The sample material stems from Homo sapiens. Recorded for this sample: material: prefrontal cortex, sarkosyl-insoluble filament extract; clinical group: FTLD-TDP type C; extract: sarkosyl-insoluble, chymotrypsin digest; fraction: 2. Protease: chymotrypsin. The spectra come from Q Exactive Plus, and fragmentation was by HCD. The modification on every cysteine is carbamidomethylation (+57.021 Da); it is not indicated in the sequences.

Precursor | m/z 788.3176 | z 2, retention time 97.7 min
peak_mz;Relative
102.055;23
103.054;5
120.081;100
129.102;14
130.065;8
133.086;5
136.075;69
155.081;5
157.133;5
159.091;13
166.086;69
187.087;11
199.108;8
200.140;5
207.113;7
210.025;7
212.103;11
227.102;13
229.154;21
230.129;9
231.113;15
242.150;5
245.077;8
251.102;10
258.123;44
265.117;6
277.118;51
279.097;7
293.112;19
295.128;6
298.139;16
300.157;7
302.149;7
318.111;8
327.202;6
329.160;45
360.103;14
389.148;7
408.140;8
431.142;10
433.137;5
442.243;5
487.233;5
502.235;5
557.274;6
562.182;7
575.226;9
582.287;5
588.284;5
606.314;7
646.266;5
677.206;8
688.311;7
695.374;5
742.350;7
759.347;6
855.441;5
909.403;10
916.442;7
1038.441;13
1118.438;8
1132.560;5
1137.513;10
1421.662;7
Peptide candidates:
- AWAIDMADEDYEF [0.99]
Chemical formula: C71H94N14O25S | Backbone bonds with an ion: 9 of 12 | Source protein: DNA topoisomerase 1 (TOP1, P11387) | Observed mass: 1574.621 Da
Labelled peaks: 166.086 [y1] | 295.128 [y2] | 258.123 [b2] | 329.160 [b3] | 442.243 [b4] | 557.274 [b5] | 688.311 [b6] | 759.347 [b7] | 1118.438 [b10] | 277.118 [y2-H2O] | 230.129 [a2] | 245.077 [int DE] | 251.102 [int DY-CO] | 265.117 [int YE-CO] | 279.097 [int DY] | 293.112 [int YE] | 300.157 [int AID] | 318.111 [int DMA] | 360.103 [int DED] | 408.140 [int EDY] | 431.142 [int ADED] | 433.137 [int DMAD] | 102.055 [immonium E] | 120.081 [immonium F] | 136.075 [immonium Y] | 159.091 [immonium W]